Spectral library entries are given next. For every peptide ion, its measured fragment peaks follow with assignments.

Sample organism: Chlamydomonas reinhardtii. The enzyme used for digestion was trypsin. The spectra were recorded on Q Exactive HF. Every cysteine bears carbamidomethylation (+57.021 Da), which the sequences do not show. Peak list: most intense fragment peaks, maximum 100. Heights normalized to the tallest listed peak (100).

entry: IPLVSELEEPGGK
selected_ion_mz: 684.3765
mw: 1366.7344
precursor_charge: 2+
# MZ	I(rel) (%)	label
112.0873	1
120.0810	8
129.1021	8	y1-H2O
130.0863	2	y1-NH3
131.8412	1
136.0756	5
147.1119	3	y1
149.0461	2
159.0918	2
167.0545	2
169.1325	2
171.1120	4
175.1187	10
183.1494	9	a2
210.0244	3
211.1437	15	b2
212.1038	5	PGG internal
214.1185	3
219.1360	2
221.1281	3
225.0426	5
228.1346	3
230.1142	4
233.6394	3
235.1077	20
244.1653	8
248.3267	4
257.1237	1
258.1429	4
263.1006	7
286.1405	8
294.1807	12
303.5462	7
310.2109	5	PLV internal
320.1243	6
341.0151	7
355.0697	14
358.2094	40	y4
359.0284	46
373.2786	7
428.2463	10
429.0883	19
484.2226	11
487.2531	13	y5
504.3167	26
539.3268	11
787.8499	20
852.3818	24
858.4239	24	y8
934.4804	31
945.4534	100	y9
1145.0803	41
1157.5852	38	y11
1366.7793	67
Confidence: 0.98